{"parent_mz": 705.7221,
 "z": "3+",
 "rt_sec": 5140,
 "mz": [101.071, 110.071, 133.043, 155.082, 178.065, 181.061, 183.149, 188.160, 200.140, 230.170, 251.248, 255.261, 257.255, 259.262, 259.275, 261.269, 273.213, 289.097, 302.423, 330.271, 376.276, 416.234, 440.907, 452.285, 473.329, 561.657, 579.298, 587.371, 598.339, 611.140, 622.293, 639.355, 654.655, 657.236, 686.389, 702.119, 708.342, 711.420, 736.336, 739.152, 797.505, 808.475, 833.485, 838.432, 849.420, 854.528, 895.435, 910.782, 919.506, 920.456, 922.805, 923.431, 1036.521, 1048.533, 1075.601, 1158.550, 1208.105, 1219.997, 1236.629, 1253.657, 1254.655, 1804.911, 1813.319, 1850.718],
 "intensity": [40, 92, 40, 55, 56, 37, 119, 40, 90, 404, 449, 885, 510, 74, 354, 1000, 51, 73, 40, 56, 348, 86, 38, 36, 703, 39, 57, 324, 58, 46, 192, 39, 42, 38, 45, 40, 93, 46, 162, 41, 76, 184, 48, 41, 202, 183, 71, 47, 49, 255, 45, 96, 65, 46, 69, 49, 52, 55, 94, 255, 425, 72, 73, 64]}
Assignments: 376.276 y1 +K(tmt); 473.329 y2 +P; 587.371 y3 +N; 797.505 y5 +PI; 854.528 y6 +G; 622.293 b5; 736.336 b6 +N; 849.420 b7 +L; 920.456 b8 +A; 200.140 a2; 708.342 a6; 101.071 Q immonium; 110.071 H immonium; 230.170 intact tag
Suggested sequence: NIQHENLAQNVGPINPK(tmt)
ID confidence: 99%
Molecular formula: C89[13C]4H152N27[15N]O28; Theoretical neutral mass: 2114.1435 Da; Explained intensity: 33%; Backbone bonds with an ion: 9 of 16; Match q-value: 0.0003; Species: Mytilus galloprovincialis; Residues the ladder does not order: N1-E5, Q9-V11, P13-I14

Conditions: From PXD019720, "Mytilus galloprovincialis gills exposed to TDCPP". The sample material stems from Mytilus galloprovincialis. Digest: trypsin. Measurements were performed with LTQ Orbitrap Elite as the instrument.